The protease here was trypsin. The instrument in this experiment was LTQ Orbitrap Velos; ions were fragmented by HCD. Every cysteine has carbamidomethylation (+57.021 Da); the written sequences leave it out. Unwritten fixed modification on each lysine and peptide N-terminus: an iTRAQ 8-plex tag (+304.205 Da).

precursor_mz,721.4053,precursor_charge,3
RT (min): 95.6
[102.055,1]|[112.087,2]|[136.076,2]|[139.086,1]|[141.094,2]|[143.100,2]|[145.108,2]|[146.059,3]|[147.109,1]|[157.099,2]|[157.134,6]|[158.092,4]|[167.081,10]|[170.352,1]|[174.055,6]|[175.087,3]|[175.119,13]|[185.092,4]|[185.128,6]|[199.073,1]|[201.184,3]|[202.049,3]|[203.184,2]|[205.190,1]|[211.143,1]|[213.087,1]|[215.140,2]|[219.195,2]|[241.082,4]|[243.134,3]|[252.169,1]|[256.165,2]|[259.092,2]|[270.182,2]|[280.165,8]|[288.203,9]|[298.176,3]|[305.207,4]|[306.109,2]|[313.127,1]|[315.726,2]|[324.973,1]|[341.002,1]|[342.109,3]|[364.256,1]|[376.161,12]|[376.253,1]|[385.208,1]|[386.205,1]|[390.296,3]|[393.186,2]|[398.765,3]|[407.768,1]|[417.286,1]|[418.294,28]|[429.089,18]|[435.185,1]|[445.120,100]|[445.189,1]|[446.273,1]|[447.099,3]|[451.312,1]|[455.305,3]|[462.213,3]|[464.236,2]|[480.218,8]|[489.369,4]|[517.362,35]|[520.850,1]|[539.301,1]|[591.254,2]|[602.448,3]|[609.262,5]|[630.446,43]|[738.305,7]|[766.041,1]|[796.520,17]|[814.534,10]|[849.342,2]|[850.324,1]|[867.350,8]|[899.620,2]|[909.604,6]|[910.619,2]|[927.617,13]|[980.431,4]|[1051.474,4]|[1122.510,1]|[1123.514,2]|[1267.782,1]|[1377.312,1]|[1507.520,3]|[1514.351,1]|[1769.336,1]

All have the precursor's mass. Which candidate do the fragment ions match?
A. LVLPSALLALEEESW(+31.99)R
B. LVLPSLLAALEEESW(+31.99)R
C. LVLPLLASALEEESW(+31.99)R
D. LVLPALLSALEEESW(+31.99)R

LVLPSLLAALEEESW(+31.99)R, candidate B. Count the b and y ions that match: 12 for A, 14 for B, 11 for C and 11 for D.

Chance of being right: 0.90
Peak annotations: 102.055 imm. E, 112.087 imm. R-NH3, 157.099 int PS-CO, 157.134 int LA-CO, 158.092 y1-NH3, 167.081 int PS-H2O, 175.119 y1, 185.092 int PS, 185.128 int LA, 211.143 int LP, 215.140 int LE-CO, 241.082 int EE-H2O, 243.134 int LE, 256.165 int LAA, 259.092 int EE, 280.165 int LPS-H2O, 298.176 int LPS, 305.207 tag ion, 306.109 int SW(+31.99), 376.161 y2-NH3, 385.208 int AALE, 390.296 a1, 393.186 y2, 418.294 b1, 462.213 y3-H2O, 480.218 y3, 489.369 a2, 517.362 b2, 591.254 y4-H2O, 602.448 a3, 609.262 y4, 630.446 b3, 738.305 y5, 796.520 b5-H2O, 814.534 b5, 849.342 y6-H2O, 850.324 y6-NH3, 867.350 y6, 899.620 a6, 909.604 b6-H2O, 910.619 b6-H2O 13C, 927.617 b6, 980.431 y7, 1051.474 y8, 1122.510 y9